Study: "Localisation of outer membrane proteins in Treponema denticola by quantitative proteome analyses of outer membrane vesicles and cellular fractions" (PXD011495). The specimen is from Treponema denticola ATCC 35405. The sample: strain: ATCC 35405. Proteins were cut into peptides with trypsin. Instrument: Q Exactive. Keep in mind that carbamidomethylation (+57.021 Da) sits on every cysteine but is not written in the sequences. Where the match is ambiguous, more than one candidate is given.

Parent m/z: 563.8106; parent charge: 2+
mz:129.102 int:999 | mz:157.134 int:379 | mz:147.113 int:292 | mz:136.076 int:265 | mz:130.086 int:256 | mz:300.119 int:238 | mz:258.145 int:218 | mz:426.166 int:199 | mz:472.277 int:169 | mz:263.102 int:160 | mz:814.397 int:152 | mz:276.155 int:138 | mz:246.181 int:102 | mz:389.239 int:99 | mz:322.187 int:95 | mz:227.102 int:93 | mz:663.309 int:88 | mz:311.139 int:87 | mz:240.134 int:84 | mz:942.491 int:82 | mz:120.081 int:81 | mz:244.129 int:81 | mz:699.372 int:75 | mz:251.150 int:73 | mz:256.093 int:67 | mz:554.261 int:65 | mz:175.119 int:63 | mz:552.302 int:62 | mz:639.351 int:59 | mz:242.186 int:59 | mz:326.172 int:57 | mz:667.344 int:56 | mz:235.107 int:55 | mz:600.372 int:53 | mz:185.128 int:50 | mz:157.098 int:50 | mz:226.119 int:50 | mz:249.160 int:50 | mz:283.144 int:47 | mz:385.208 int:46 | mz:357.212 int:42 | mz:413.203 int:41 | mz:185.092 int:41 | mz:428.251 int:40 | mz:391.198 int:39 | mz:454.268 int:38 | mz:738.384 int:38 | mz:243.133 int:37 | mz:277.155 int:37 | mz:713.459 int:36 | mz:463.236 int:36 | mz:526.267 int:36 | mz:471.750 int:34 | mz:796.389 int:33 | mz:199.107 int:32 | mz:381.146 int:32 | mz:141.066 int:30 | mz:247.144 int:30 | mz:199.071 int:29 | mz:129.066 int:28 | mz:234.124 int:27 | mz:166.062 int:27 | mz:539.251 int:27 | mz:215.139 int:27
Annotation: imm. F (120.081), y1-H2O (129.102), y1-NH3 (130.086), imm. Y (136.076), y1 (147.113), a2 (157.134), b2 (185.128), y2-H2O (258.145), y2 (276.155), LKD internal (357.212), y3 (389.239), KDF internal (391.198), DFY internal (426.166), b4 (428.251), y7-NH3 2+ (463.236), y7 2+ (471.750), DFYI internal (539.251), y4 (552.302), KDFY internal (554.261), y5 (699.372), b6 (738.384), y6-H2O (796.389), y6 (814.397), y7 (942.491)
Candidate: ALKDFYIEK
Reliability: 99%
Lower-ranked matches: none
Modified residues: none | Formula: C54H83N11O15 | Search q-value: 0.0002 | Protein match: Outer membrane protein assembly factor BamA (TDE_2601, Q73JH4) | Protein positions: 146-154 | Protein's organism: Treponema denticola | Stretches of unproven order: A1-L2